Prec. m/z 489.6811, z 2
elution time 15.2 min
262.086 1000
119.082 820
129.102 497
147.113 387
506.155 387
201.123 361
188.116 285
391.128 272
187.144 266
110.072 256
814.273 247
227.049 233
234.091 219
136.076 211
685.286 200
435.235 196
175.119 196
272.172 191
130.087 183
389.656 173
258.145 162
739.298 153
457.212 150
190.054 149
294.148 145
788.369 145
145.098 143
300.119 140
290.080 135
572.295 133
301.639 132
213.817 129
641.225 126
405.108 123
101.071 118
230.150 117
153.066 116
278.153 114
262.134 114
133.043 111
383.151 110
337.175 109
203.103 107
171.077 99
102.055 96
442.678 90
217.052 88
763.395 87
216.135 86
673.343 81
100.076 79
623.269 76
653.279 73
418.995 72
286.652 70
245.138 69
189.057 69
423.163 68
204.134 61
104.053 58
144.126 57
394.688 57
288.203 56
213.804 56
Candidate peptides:
1. TC(cam)EDYM(diox)K 0.45
Peak labels: 147.113 (y1) | 262.086 (b2) | 391.128 (b3) | 506.155 (b4) | 129.102 (y1-H2O) | 130.087 (y1-NH3) | 234.091 (a2) | 405.108 (int C(cam)ED) | 102.055 (E immonium) | 104.053 (M immonium) | 133.043 (C(cam) immonium) | 136.076 (Y immonium)

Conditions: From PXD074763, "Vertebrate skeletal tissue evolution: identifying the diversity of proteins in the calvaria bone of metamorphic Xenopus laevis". Source organism: Xenopus laevis. The digesting enzyme was trypsin. Measured on Q Exactive HF-X (HCD).